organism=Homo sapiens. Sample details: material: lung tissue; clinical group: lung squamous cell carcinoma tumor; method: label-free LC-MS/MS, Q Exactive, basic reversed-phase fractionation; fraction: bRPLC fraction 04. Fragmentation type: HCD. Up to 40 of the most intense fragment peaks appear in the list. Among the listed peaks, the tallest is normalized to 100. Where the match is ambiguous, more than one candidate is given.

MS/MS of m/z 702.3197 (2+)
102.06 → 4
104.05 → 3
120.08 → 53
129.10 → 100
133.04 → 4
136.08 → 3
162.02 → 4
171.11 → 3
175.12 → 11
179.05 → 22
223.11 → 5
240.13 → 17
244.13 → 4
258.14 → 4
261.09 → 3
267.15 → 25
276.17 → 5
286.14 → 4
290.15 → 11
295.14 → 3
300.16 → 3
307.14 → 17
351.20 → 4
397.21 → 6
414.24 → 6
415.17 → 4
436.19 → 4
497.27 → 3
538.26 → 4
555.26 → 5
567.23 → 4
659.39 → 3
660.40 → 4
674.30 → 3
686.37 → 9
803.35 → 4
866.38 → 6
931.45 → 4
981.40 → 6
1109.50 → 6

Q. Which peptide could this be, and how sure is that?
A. FFKDGLEMEKC[Carbamidomethyl]
Confidence in the match: 99%
Runners-up: none close

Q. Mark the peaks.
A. 102.06 -> immonium E, 104.05 -> immonium M, 120.08 -> immonium F, 133.04 -> immonium C(cam), 171.11 -> int(GL), 179.05 -> y1, 240.13 -> int(EK-H2O), 244.13 -> int(KD), 258.14 -> int(EK), 261.09 -> int(EM), 267.15 -> a2, 276.17 -> int(FK), 286.14 -> int(DGL), 295.14 -> b2, 300.16 -> int(GLE), 307.14 -> y2, 414.24 -> int(KDGL), 436.19 -> y3, 538.26 -> b4, 555.26 -> y9^2, 567.23 -> y4, 866.38 -> y7, 981.40 -> y8, 1109.50 -> y9

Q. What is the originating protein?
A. Translationally-controlled tumor protein (TPT1, P13693), residues 162 to 172.